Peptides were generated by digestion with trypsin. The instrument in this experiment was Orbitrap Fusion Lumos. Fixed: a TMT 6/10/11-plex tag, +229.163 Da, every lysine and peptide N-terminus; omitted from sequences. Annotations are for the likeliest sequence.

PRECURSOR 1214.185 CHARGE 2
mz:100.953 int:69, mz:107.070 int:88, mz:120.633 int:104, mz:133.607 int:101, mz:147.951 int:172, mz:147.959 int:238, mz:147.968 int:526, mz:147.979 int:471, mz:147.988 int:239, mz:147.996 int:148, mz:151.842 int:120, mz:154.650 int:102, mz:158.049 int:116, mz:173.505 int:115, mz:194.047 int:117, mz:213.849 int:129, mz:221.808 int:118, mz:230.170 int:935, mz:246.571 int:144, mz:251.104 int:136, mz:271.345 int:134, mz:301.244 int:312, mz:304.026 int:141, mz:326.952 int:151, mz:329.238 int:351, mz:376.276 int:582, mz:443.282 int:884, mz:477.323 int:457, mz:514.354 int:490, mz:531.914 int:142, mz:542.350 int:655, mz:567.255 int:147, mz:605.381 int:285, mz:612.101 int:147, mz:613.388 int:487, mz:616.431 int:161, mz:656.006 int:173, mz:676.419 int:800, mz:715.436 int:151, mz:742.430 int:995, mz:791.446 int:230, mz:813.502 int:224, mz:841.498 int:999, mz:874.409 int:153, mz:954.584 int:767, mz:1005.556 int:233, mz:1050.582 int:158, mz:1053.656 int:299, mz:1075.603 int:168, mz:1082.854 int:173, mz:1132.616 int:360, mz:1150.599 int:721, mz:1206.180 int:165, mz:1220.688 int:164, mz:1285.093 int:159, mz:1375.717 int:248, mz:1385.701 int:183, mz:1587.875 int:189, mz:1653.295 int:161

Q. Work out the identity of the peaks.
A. [(230.170, "cleaved tag"), (301.244, "a1"), (329.238, "b1"), (376.276, "y1"), (443.282, "b2"), (477.323, "y2"), (514.354, "a3"), (542.350, "b3"), (605.381, "y3"), (613.388, "b4"), (676.419, "y4"), (742.430, "b5"), (791.446, "y5"), (813.502, "a6"), (841.498, "b6"), (954.584, "b7"), (1053.656, "b8"), (1075.603, "y8"), (1132.616, "y9")]

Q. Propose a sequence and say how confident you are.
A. VNVAEVLVNQGANVDAQTK (confident, 99%)

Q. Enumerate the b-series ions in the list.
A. b1, b2, b3, b4, b5, b6, b7 and b8.

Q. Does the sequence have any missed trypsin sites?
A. It has none.

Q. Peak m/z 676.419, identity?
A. m/z 676.419 corresponds to y4, i.e. the last 4 residues (AQTK), charge 1+.

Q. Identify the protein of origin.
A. Ankyrin 3 (ANK3, A0A8P0SHN4), residues 710 to 728 (other genes whose proteins hold it: 8).